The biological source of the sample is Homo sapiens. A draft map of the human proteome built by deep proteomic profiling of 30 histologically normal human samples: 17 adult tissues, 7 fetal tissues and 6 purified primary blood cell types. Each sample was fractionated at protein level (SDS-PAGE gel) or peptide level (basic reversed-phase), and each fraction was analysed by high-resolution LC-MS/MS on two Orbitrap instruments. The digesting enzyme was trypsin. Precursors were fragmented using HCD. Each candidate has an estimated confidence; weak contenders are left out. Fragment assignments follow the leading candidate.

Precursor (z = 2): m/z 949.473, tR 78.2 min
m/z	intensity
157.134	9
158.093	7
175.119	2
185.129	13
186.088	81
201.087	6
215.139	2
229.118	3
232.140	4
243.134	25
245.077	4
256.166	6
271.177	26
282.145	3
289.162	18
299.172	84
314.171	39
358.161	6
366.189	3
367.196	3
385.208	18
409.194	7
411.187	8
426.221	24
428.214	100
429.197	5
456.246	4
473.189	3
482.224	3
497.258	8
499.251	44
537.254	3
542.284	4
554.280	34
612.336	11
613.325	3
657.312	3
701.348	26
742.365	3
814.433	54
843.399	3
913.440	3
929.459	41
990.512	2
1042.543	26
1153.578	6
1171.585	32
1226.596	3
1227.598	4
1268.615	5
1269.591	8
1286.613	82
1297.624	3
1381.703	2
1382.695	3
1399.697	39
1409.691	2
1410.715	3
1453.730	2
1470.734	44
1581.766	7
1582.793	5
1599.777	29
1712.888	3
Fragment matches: [(175.119, "y1"), (232.140, "y2"), (289.162, "y3"), (426.221, "y4"), (497.258, "y5"), (554.280, "y6"), (701.348, "y7"), (814.433, "y8"), (929.459, "y9"), (1042.543, "y10"), (1171.585, "y11"), (1286.613, "y12"), (1399.697, "y13"), (1470.734, "y14"), (1599.777, "y15"), (186.088, "b2"), (299.172, "b3"), (428.214, "b4"), (499.251, "b5"), (612.336, "b6"), (409.194, "y4-NH3"), (537.254, "y6-NH3"), (1153.578, "y11-H2O"), (1269.591, "y12-NH3"), (1581.766, "y15-H2O"), (158.093, "a2"), (271.177, "a3"), (157.134, "int AL-CO"), (185.129, "int AL"), (201.087, "int EA"), (215.139, "int LE-CO"), (229.118, "int ID"), (243.134, "int LE"), (245.077, "int DE"), (314.171, "int ALE"), (358.161, "int IDE"), (385.208, "int ALEA"), (429.197, "int EAID"), (473.189, "int DELD")]
Best candidate: (carb)-AALEAIDELDLFGAHGGR (confidence 99%)
Modifications: carbamylation on the N-terminus
Molecular formula: C82H128N24O28
Calculated monoisotopic mass: 1896.9330 Da
Intensity explained: 92%
Protein: Phosphorylase b kinase regulatory subunit alpha, liver isoform (PHKA2, P46019)
Location: 207-224
Order not fixed by the main ion series: A1-A2